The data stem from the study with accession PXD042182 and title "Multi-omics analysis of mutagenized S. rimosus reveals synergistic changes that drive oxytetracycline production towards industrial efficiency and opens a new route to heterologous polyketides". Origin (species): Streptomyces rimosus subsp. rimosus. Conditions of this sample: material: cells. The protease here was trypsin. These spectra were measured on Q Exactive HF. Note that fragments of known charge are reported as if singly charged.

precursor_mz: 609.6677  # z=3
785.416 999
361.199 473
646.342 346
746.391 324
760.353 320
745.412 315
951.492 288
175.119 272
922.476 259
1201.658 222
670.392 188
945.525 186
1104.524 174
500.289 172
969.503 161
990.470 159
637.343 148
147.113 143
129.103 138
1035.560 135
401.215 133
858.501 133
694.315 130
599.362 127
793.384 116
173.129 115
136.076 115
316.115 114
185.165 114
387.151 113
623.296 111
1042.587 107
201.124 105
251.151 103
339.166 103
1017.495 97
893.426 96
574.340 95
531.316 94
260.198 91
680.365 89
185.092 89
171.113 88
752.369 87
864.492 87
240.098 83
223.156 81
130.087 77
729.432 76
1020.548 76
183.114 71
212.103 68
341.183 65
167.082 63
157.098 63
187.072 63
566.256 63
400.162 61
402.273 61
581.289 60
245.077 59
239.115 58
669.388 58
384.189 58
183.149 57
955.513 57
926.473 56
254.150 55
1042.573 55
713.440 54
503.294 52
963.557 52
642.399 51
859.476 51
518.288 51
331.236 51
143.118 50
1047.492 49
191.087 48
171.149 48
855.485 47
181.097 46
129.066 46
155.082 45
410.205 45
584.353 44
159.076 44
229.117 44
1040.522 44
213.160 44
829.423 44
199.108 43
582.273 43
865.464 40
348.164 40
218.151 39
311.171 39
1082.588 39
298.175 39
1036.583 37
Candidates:
1. LRTEVADPSLVDEAALK (confidence 99%)
PTMs: none
Calculated mass: 1825.9785 Da
Explained intensity: 35%
Protein's organism: Streptomyces rimosus
Neutral mass: 1825.981 Da
Order taken from the database: L1-E4, V5-A6
Fragment ions:
785.416  b7+
646.342  y6+
745.412  y7+
951.492  b9-H2O+
670.392  b6+
945.525  y9+
500.289  b4+
969.503  b9+
147.113  y1+
129.103  y1-H2O+
858.501  y8+
316.115  int DEA
387.151  int DEAA
531.316  y5+
260.198  y2+
130.087  y1-NH3+
402.273  y4+
1042.573  y10+
642.399  a6+
331.236  y3+
1082.588  b10+
298.175  int PSL